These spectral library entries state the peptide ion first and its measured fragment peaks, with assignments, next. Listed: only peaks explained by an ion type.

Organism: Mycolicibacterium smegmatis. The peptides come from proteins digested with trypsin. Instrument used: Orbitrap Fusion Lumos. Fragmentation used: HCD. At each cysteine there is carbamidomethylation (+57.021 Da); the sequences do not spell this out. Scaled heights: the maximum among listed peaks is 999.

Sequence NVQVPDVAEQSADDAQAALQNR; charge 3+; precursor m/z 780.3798
[186.12, 262] a2
[200.14, 110] int. VQ-28
[214.12, 182] b2
[228.13, 186] int. VQ
[289.16, 184] y2
[312.15, 130] int. VPD
[342.18, 999] b3
[417.22, 262] y3
[441.24, 299] b4
[512.23, 166] int. PDVAE
[530.30, 330] y4
[601.34, 505] y5
[672.38, 546] y6
[800.43, 344] y7
[871.47, 234] y8
[941.43, 185] y18-17^2+
[986.50, 166] y9
[1101.52, 195] y10
[1172.56, 201] y11
Probability: 99%

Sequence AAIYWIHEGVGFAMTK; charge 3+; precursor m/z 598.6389
[159.09, 284] imm. W
[248.16, 330] y2
[267.11, 146] int. HE
[322.15, 262] int. YW-28
[350.15, 553] int. YW
[437.23, 132] int. WIH
[450.24, 153] y4
[463.23, 201] int. IYW
[538.76, 801] y10^2+
[595.30, 519] y11^2+
[654.32, 342] y6
[688.34, 785] y12^2+
[769.87, 999] y13^2+
[810.41, 595] y8
[861.93, 196] y15^2+
[939.46, 599] y9
[1076.52, 668] y10
Probability: 99%

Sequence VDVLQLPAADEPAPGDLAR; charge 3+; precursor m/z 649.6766
[169.10, 160] int. PA
[175.12, 56] y1
[215.10, 67] b2
[240.13, 57] int. PAA
[242.15, 69] int. LQ
[245.08, 71] int. DE
[314.17, 162] b3
[314.67, 546] y6^2+
[355.16, 162] int. PAAD
[359.24, 134] y3
[398.72, 211] y8^2+
[427.25, 58] b4
[456.24, 63] int. DVLQ
[484.20, 140] int. PAADE
[531.29, 109] y5
[555.31, 137] b5
[628.34, 999] y6
[640.32, 131] y13^2+
[668.39, 186] b6
[699.38, 164] y7
[796.43, 810] y8
[866.96, 40] y17^2+
[925.48, 56] y9
[1040.49, 47] y10
[1151.59, 82] b11
Probability: 99%